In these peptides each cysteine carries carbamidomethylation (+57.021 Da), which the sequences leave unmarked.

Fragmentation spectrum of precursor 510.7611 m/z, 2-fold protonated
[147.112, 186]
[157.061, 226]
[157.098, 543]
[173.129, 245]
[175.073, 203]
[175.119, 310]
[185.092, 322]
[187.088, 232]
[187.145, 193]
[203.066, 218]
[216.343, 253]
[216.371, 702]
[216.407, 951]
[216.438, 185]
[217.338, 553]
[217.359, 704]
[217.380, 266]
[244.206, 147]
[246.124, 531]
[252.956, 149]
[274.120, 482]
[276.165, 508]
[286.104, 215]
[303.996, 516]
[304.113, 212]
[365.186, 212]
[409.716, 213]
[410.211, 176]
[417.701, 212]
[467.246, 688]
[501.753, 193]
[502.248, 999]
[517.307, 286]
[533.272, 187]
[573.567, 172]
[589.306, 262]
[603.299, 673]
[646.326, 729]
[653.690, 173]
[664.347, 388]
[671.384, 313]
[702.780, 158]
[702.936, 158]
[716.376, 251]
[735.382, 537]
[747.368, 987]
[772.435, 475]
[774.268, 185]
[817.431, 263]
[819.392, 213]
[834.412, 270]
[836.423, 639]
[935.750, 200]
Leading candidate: SPTAM(ox)QLTR
ID confidence: 99%
PTMs: oxidation on M5
Molecular formula: C41H73N13O15S
Explained intensity: 39%
Protein's organism: Danio rerio
Order not fixed by the main ion series: Q6-L7
Fragment assignments:
- a2, 157.098
- y1, 175.119
- b2, 185.092
- y2, 276.165
- y7-H2O++, 409.716
- y7-NH3++, 410.211
- y8++, 467.246
- parent-H2O++, 501.753
- parent-NH3++, 502.248
- y4, 517.307
- y5-H2O, 646.326
- y5, 664.347
- y6-CH4SO, 671.384
- y6, 735.382
- y7-CH4SO, 772.435
- y7-NH3, 819.392
- y7, 836.423

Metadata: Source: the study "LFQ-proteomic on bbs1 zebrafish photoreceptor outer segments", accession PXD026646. Origin (species): Danio rerio. The sample: material: photoreceptor outer segments (retina); genotype: wild type sibling; time: adult, 5 months; extract: sucrose gradient enriched outer segments. Digestion protease: trypsin. The peptide ions were fragmented by HCD; the mass spectrometer was Q Exactive HF.